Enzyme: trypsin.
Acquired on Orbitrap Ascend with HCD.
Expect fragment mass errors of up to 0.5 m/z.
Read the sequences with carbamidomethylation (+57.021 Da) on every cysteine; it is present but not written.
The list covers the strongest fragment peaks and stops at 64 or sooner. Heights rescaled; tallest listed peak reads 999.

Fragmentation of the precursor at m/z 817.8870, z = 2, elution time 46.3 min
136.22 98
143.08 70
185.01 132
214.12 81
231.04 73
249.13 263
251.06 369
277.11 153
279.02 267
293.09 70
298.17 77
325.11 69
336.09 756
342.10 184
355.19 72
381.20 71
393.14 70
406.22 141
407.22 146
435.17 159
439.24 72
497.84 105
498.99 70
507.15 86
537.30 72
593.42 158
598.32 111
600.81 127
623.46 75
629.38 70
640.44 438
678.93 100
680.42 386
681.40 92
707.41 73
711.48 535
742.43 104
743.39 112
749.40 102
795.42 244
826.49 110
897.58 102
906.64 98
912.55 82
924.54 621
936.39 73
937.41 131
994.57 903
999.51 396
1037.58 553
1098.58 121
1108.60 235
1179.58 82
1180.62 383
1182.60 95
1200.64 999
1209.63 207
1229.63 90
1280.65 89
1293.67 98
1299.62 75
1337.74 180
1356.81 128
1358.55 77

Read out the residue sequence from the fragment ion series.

Neutral mass 1633.759 Da (precursor m/z 817.8870, 2+).

y series (read from the C-terminus; start 19.018, water plus a proton):
y(n) 185.01: +165.99 = a gap, left open
y(n) 298.17: +113.16 = L/I
y(n) 593.42: +295.25 = a gap, left open
y(n) 680.42: +87.00 = S
y(n) 795.42: +115.00 = D
y(n) 924.54: +129.12 = E
y(n) 1037.58: +113.04 = L/I
y(n) 1200.64: +163.06 = Y
y(n) 1299.62: +98.98 = V
y(n) 1356.81: +57.19 = G
Beyond the last y ion, up to the whole peptide (MH+): 277.96 = perhaps D + Y, or F + M, or M + M(+15.99) (order unknown)

Beginning at a proton (1.007), read the b ions from the N-terminus:
b2 279.02: +278.01 = perhaps D + Y, or F + M, or M + M(+15.99) (order unknown)
b3 336.09: +57.07 = G
b4 435.17: +99.08 = V
b5 598.32: +163.15 = Y
b6 711.48: +113.16 = L/I
b(n) 1337.74: +626.26 = a gap, left open
The last b ion falls 279.02 short of MH+ minus water, which corresponds to a gap, left open

These steps get as far as {278.01}GVYLEDS{295.25}L{165.99}, leaving the gaps open. Any L could be I.

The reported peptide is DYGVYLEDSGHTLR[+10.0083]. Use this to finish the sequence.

278.01: DY, 278.090 by calculation
295.25: GHT, 295.128 by calculation
165.99: R[+10.0083], 166.109 by calculation
Total: 1633.761 Da calculated, 1633.759 Da from the precursor.

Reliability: 99%
Peak annotations: 185.01 y1 +R[+10.0083]; 298.17 y2 +L; 593.42 y5 +GHT; 680.42 y6 +S; 795.42 y7 +D; 924.54 y8 +E; 1037.58 y9 +L; 1200.64 y10 +Y; 600.81 y10²⁺; 1299.62 y11 +V; 1356.81 y12 +G; 678.93 y12²⁺; 279.02 b2 +DY; 336.09 b3 +G; 435.17 b4 +V; 598.32 b5 +Y; 711.48 b6 +L; 1337.74 b12; 381.20 y3-H2O; 1182.60 y10-H2O; 937.41 b8-H2O; 251.06 a2; 407.22 a4; 136.22 Y immonium; 681.40 y6 13C